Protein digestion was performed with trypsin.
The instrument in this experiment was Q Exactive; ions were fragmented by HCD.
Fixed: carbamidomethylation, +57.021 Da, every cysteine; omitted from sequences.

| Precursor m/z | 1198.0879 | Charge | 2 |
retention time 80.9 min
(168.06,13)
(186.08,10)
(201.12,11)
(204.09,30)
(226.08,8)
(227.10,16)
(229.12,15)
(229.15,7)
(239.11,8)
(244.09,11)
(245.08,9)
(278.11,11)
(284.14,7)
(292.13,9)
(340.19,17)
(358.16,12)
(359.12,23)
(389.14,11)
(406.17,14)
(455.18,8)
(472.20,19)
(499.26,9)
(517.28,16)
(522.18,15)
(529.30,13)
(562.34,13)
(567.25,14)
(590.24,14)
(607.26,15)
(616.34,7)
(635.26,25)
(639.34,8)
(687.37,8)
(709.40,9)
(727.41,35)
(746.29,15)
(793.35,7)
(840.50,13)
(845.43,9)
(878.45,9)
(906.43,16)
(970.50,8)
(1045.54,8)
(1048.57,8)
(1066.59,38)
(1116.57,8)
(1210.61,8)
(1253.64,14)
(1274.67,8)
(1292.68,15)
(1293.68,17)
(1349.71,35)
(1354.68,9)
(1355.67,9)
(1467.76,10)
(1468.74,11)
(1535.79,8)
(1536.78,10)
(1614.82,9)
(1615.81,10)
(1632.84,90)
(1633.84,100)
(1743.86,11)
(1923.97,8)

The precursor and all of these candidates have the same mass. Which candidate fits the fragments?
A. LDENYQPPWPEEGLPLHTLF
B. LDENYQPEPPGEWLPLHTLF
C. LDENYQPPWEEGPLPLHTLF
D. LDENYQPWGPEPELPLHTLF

D, i.e. LDENYQPWGPEPELPLHTLF. b and y ions that find a matching peak: 10 for A, 10 for B, 10 for C and 13 for D.

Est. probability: 99%
Identified fragments:
a2+	201.12
internal-EN-H2O	226.08
internal-PE	227.10
b2+	229.12
internal-HT	239.11
internal-EN	244.09
internal-DE	245.08
internal-NY	278.11
internal-PW	284.14
internal-YQ	292.13
internal-PEL	340.19
b3+	358.16
internal-DEN	359.12
internal-NYQ	406.17
b4-NH3+	455.18
b4+	472.20
y4-H2O+	499.26
y4+	517.28
internal-PLHTL	562.34
internal-PWGPE	567.25
b5+	635.26
y6-H2O+	709.40
y6+	727.41
b6-NH3+	746.29
y7+	840.50
y9-H2O+	1048.57
y9+	1066.59
y11-H2O+	1274.67
y11+	1292.68
y11+ isotope	1293.68
y12+	1349.71
y13+	1535.79
y13+ isotope	1536.78
y14-H2O+	1614.82
y14-H2O+ isotope	1615.81
y14+	1632.84
y14+ isotope	1633.84
y15-NH3+	1743.86
y16+	1923.97